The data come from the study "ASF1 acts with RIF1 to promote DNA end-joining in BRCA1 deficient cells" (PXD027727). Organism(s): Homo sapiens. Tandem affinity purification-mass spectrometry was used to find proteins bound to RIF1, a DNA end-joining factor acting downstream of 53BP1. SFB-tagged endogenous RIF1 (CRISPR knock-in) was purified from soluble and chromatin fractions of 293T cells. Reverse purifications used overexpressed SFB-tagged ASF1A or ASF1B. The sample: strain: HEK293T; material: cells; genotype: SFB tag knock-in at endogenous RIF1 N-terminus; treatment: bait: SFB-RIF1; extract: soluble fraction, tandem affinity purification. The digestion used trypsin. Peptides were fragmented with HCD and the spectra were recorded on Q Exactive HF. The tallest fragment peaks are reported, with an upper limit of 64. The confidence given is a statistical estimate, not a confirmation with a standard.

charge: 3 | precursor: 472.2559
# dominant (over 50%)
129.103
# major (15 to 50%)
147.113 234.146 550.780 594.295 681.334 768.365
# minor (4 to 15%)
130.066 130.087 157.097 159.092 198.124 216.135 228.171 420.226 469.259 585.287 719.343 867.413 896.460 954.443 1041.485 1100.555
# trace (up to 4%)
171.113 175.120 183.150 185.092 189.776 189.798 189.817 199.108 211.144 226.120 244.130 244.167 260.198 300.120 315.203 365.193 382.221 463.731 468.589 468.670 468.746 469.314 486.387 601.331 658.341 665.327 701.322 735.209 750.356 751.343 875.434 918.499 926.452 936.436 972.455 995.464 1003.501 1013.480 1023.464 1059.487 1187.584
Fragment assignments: 147.113 = y1 | 234.146 = y2 | 420.226 = y3 | 719.343 = y6 | 875.434 = y7 | 1003.501 = y8 | 1100.555 = y9 | 550.780 = y9++ | 1187.584 = y10 | 594.295 = y10++ | 658.341 = y11++ | 228.171 = b2 | 315.203 = b3 | 129.103 = y1-H2O | 130.087 = y1-NH3 | 216.135 = y2-H2O | 701.322 = y6-H2O | 585.287 = y10-H2O++ | 211.144 = b2-NH3 | 300.120 = int. PSD | 382.221 = int. PQR | 681.334 = int. PQRPSD | 159.092 = imm. W
ID: VKSPQRPSDWSK
ID confidence: 99%
Modifications: none
Elemental formula: C62H99N19O19
Calculated mass: 1413.7365 Da
Error: +6.6 ppm
Matched intensity: 62%
Bonds covered: 9 of 11
Protein: Telomere-associated protein RIF1 (RIF1, Q5UIP0)
Position in protein: 780-791
Taxon: Homo sapiens
Residues the ladder does not order: P7-D9